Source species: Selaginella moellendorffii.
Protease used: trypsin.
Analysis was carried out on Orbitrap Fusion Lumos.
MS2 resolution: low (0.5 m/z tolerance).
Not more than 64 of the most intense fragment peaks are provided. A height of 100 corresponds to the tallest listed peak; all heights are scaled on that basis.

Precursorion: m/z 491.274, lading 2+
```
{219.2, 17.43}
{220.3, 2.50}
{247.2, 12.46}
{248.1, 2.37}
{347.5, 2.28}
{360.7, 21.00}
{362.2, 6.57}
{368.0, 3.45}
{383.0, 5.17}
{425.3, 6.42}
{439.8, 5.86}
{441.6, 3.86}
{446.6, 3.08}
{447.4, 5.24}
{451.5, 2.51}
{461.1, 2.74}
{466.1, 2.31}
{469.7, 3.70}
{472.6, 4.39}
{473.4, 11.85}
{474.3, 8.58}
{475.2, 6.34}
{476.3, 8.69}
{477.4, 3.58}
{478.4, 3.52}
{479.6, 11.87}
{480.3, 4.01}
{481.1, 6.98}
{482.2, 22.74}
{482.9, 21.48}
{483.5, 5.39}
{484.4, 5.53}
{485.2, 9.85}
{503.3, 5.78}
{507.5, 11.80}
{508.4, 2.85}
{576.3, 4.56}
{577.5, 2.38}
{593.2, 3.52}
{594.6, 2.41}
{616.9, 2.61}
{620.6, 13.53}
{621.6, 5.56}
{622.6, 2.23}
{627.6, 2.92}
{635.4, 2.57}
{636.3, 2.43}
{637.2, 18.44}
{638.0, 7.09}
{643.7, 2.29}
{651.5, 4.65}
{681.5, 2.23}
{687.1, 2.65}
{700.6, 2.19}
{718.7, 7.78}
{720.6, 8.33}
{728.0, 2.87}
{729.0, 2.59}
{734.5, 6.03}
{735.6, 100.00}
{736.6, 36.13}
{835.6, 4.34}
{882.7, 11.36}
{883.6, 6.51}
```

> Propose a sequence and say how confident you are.
VFDLFNVK (0.99)

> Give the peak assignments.
507.5: y4
620.6: y5
735.6: y6
882.7: y7
247.2: b2
362.2: b3
835.6: b7
219.2: a2
508.4: y4 iso1
621.6: y5 iso1
883.6: y7 iso1